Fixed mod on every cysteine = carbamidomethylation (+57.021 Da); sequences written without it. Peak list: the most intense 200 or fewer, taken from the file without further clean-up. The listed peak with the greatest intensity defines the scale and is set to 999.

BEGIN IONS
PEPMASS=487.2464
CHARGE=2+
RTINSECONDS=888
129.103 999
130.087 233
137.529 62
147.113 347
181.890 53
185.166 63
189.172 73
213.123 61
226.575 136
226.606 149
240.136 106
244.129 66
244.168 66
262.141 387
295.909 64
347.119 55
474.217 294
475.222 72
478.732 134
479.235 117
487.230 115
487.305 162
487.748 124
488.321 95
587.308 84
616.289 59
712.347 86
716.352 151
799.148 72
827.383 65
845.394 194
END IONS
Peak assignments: 129.103 [y1-H2O] | 130.087 [y1-NH3] | 147.113 [y1] | 240.136 [b2-H2O] | 244.129 [y2-H2O] | 262.141 [y2] | 474.217 [y4] | 475.222 [y4 M+1] | 478.732 [precursor-NH3^2] | 479.235 [precursor-NH3^2 M+1] | 587.308 [y5] | 712.347 [b6] | 716.352 [y6] | 827.383 [b7] | 845.394 [y7]
Ranking:
  KEELPDDK | 0.99
Molecular formula: C41H68N10O17

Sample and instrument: Species of origin: Arabidopsis thaliana. Sample conditions: strain: Col-0; genotype: wild type; treatment: 15N metabolic labelling. Digestion: trypsin. Note that the data were acquired on Orbitrap Exploris 240 with HCD fragmentation.